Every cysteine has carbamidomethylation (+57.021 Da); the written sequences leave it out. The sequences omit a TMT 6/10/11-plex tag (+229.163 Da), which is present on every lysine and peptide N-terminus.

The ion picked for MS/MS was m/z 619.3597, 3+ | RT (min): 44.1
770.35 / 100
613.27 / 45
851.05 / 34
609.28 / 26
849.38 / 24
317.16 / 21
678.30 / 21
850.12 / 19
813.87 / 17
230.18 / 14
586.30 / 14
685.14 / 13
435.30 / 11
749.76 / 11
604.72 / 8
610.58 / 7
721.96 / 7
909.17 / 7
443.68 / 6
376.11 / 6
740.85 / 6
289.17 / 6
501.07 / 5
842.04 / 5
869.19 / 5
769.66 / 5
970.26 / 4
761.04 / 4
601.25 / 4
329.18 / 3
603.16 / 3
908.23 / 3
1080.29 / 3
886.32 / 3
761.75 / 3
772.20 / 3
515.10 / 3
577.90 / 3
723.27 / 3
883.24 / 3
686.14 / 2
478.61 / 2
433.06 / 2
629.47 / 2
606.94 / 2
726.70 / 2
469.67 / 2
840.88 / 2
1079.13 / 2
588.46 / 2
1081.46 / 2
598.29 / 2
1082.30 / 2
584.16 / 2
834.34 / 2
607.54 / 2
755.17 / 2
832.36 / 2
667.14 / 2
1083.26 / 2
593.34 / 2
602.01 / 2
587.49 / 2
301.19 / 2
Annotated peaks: y1 +K (376.11), y6 (886.32), y6^2 (443.68), y9^2 +PTS (586.30), y11^2 +PS (678.30), y12^2 +S (721.96), y13^2 +P (770.35), b1 +S (317.16), b3 +PS (501.07), b5 +PS (685.14), b7 +PT (883.24), b8 +S (970.26), b13^2 (740.85), a1 (289.17), parent-18^3 (613.27), b5 13C (686.14)
Potential peptides: {"SPSPSPTSPGSLRK": "99%"}
PTMs: only the fixed ones
Molecular formula: C75[13C]8H140N20[15N]2O25
Calculated monoisotopic mass: 1855.0569 Da
Bonds covered: 7 of 13
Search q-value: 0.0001
Protein match: Serine/threonine-protein kinase DCLK1 (Dclk1, Q9JLM8)
Location: 330-343
Precursor neutral mass: 1855.057 Da

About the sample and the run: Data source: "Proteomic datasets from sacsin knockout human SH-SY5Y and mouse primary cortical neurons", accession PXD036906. Species: Mus musculus. Digestion was done with trypsin. These are CID spectra. The fragment scans are low resolution (about ±0.5 m/z).